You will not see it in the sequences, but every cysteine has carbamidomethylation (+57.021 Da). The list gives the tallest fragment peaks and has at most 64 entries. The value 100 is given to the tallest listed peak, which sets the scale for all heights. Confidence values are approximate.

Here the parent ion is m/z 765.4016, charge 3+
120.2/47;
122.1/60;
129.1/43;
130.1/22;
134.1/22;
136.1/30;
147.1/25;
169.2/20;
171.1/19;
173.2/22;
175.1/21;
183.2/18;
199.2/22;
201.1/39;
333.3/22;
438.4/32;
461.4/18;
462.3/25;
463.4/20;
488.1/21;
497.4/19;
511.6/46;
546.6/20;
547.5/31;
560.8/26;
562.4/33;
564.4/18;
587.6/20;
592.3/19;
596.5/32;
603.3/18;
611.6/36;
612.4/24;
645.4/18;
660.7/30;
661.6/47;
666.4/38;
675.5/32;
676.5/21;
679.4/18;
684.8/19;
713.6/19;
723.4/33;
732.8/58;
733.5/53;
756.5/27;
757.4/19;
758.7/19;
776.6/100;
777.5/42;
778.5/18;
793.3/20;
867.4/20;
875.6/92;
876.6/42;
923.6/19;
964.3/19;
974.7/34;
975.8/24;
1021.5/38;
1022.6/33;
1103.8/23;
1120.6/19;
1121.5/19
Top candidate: AES[Phospho]PVKEEAVAEVVTITKSVK - 99%
Mods: phosphorylation on S3
Monoisotopic mass: 2293.1818 Da
Precursor error: +0.5 ppm
Intensity explained: 54%
Backbone bonds with an ion: 13 of 20
Protein: Neurofilament medium polypeptide (NEFM, P07197)
Position in protein: 734-754
Interpreted peaks: {"y7": 776.6, "y8": 875.6, "p-H3PO4^3+": 732.8, "b13-H3PO4^2+": 661.6, "y1-H2O": 129.1, "y8 isotope": 876.6, "y7 isotope": 777.5, "b2": 201.1, "b9": 1021.5, "y9": 974.7, "b7-H3PO4": 723.4, "y5": 562.4, "y6": 675.5, "y8^2+": 438.4, "b11^2+": 596.5, "b11-H3PO4^2+": 547.5, "b10^2+": 560.8, "y1": 147.1, "b9-H3PO4^2+": 462.3, "y9 isotope": 975.8, "y10": 1103.8, "a2": 173.2, "y3": 333.3, "y9^2+": 488.1, "b16^2+": 867.4, "b10": 1120.6, "b9-H3PO4": 923.6, "y18^2+": 964.3, "b2-H2O": 183.2, "y4": 461.4}

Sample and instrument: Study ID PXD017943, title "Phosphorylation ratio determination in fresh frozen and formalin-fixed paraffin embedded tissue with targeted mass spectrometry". Sample: Homo sapiens. Experimental condition: material: formalin-fixed paraffin-embedded brain tissue; clinical group: normal brain. Instrument of acquisition: Orbitrap Fusion Lumos. Fragment m/z values are accurate only to about 0.5.